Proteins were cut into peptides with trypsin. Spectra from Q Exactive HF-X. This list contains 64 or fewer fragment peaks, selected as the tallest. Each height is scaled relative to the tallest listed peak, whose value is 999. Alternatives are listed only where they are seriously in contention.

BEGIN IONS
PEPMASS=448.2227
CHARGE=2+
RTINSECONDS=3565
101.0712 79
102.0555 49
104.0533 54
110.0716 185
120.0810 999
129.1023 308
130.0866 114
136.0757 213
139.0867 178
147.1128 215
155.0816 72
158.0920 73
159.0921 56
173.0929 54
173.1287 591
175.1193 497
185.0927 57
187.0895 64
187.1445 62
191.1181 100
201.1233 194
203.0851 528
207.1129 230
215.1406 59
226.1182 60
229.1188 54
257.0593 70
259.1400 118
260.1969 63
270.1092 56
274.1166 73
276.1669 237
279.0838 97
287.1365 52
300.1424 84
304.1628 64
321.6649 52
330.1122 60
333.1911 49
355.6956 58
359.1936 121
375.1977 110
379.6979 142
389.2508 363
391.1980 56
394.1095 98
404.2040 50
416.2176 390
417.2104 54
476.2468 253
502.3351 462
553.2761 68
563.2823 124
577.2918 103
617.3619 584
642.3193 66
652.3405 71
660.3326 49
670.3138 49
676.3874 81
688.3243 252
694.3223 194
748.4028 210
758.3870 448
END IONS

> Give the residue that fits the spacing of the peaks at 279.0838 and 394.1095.
The observed gap, 115.0257, agrees with the residue mass of aspartate (D), 115.0269.

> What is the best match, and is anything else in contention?
M(ox)MDIITR - very high

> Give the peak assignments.
617.3619 [y5], 175.1193 [y1], 502.3351 [y4], 389.2508 [y3], 276.1669 [y2], 748.4028 [y6], 259.1400 [y2-NH3], 394.1095 [b3], 279.0838 [b2], 158.0920 [y1-NH3], 330.1122 [b3-CH4SO], 104.0533 [M immonium]